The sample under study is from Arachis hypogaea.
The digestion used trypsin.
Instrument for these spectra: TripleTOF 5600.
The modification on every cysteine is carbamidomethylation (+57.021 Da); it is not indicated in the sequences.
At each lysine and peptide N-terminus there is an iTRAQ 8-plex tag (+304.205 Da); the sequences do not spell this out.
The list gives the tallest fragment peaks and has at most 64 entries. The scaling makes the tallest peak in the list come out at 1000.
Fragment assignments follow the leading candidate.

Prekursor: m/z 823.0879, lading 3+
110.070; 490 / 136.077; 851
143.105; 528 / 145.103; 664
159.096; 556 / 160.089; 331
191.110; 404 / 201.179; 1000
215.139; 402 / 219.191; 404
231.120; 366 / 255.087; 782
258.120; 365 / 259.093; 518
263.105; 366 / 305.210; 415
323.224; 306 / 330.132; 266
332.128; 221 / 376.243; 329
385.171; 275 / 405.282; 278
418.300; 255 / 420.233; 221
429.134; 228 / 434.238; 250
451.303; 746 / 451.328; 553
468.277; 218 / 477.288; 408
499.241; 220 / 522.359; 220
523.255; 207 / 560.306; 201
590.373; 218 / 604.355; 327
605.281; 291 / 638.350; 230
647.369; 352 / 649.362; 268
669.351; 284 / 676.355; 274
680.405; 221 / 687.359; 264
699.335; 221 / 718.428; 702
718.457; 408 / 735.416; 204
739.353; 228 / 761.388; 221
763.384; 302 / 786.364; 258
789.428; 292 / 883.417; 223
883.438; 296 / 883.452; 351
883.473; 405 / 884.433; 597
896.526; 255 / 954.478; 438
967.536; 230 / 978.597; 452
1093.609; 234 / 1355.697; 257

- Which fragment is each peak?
  786.364 is y6 | 883.438 is y7 | 954.478 is y8 | 376.243 is b1 | 477.288 is b2 | 590.373 is b3 | 718.428 is b4 | 978.597 is b6 | 1093.609 is b7 | 1355.697 is b9 | 605.281 is y11-H2O(2+) | 305.210 is whole tag

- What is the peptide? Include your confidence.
  ATLQLFDFDSAAPPEQAWR (confident)

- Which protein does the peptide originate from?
  NLGase (Ahy_A09g042903, A0A445BH10), residues 23 to 41; the same sequence is also encoded elsewhere (other genes: 2).

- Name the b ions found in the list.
  b1, b2, b3, b4, b6, b7 and b9.